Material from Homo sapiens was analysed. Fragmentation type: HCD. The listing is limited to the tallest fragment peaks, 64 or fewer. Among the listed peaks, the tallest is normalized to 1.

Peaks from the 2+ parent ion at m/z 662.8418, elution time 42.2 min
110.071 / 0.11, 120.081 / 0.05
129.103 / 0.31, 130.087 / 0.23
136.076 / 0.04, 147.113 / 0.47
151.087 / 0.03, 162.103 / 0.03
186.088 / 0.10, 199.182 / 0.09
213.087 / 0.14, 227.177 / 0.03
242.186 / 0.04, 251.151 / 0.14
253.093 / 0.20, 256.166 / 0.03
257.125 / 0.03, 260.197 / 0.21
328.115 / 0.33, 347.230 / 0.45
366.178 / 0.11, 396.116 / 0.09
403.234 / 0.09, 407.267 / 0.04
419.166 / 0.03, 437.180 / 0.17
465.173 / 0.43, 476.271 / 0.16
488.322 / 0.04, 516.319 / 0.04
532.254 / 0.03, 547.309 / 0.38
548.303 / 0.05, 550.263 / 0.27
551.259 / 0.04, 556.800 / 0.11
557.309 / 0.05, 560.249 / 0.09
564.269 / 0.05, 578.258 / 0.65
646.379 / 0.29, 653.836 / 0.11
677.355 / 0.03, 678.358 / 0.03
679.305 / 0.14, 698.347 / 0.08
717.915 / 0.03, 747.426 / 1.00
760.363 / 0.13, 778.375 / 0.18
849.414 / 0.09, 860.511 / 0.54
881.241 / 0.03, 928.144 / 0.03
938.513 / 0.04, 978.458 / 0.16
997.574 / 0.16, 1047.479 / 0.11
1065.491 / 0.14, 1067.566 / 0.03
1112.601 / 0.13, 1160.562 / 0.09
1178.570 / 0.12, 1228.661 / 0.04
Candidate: PDDHLTVAESLK
Chance of being right: 99%
Also possible: nothing close
Modifications: none
Source protein: RCC1 and BTB domain-containing protein 2 (RCBTB2, O95199)
Neutral mass: 1323.669 Da
Ion assignments: y7+ 747.426, b5+ 578.258, y8+ 860.511, y1+ 147.113, y3+ 347.230, b4+ 465.173, y5+ 547.309, b3+ 328.115, y1-H2O+ 129.103, y6+ 646.379, a5+ 550.263, y1-NH3+ 130.087, y2+ 260.197, internal DH 253.093, b7+ 778.375, a4+ 437.180, y9+ 997.574, b9+ 978.458, y4+ 476.271, b10+ 1065.491, internal HL 251.151, b6+ 679.305, b2+ 213.087, y10+ 1112.601, b7-H2O+ 760.363, b11+ 1178.570, b10-H2O+ 1047.479, y10++ 556.800, precursor-H2O++ 653.836, internal DHL 366.178, Imm-H 110.071, b11-H2O+ 1160.562, b5-H2O+ 560.249, b8+ 849.414, y2-H2O+ 242.186